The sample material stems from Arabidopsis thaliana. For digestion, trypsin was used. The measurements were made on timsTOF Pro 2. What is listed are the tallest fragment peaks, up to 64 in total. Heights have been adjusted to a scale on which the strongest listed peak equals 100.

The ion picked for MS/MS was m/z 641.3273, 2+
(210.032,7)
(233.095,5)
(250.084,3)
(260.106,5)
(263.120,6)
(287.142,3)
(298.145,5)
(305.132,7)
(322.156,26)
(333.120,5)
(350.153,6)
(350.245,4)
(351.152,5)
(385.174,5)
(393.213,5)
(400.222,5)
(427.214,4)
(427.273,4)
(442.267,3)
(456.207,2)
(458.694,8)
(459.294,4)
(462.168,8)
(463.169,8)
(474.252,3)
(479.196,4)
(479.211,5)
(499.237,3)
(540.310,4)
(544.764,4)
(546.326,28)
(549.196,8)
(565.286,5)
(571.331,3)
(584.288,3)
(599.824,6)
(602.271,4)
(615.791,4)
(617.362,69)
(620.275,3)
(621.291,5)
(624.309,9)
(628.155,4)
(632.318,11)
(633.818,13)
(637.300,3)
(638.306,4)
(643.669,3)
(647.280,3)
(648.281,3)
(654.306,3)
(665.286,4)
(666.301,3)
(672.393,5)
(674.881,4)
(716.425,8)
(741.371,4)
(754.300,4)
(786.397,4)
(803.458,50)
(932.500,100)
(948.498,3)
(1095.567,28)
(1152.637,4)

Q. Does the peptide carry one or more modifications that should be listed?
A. No.

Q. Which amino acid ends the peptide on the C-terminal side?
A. The residue is lysine (K).

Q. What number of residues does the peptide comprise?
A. The peptide has 11 residues.

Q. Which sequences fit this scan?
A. WYESVASQLAK - 0.99

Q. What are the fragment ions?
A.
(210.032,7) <unknown>
(233.095,5) <unknown>
(250.084,3) <unknown>
(260.106,5) <unknown>
(263.120,6) <unknown>
(287.142,3) <unknown>
(298.145,5) <unknown>
(305.132,7) <unknown>
(322.156,26) <a2>
(333.120,5) <unknown>
(350.153,6) <b2>
(350.245,4) <unknown>
(351.152,5) <unknown>
(385.174,5) <unknown>
(393.213,5) <unknown>
(400.222,5) <int(ASQL)>
(427.214,4) <unknown>
(427.273,4) <unknown>
(442.267,3) <y4-NH3>
(456.207,2) <unknown>
(458.694,8) <unknown>
(459.294,4) <y4>
(462.168,8) <unknown>
(463.169,8) <unknown>
(474.252,3) <unknown>
(479.196,4) <b3>
(479.211,5) <int(YESV)>
(499.237,3) <unknown>
(540.310,4) <unknown>
(544.764,4) <unknown>
(546.326,28) <y5>
(549.196,8) <unknown>
(565.286,5) <unknown>
(571.331,3) <unknown>
(584.288,3) <unknown>
(599.824,6) <unknown>
(602.271,4) <unknown>
(615.791,4) <unknown>
(617.362,69) <y6>
(620.275,3) <unknown>
(621.291,5) <unknown>
(624.309,9) <unknown>
(628.155,4) <unknown>
(632.318,11) <prec-H2O^2>
(633.818,13) <unknown>
(637.300,3) <a5>
(638.306,4) <unknown>
(643.669,3) <unknown>
(647.280,3) <b5-H2O>
(648.281,3) <unknown>
(654.306,3) <unknown>
(665.286,4) <b5>
(666.301,3) <unknown>
(672.393,5) <unknown>
(674.881,4) <unknown>
(716.425,8) <y7>
(741.371,4) <unknown>
(754.300,4) <unknown>
(786.397,4) <unknown>
(803.458,50) <y8>
(932.500,100) <y9>
(948.498,3) <unknown>
(1095.567,28) <y10>
(1152.637,4) <unknown>

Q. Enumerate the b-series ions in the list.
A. b2, b3 and b5.

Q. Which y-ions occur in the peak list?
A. y4, y5, y6, y7, y8, y9 and y10.

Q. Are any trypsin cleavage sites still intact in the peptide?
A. There are none.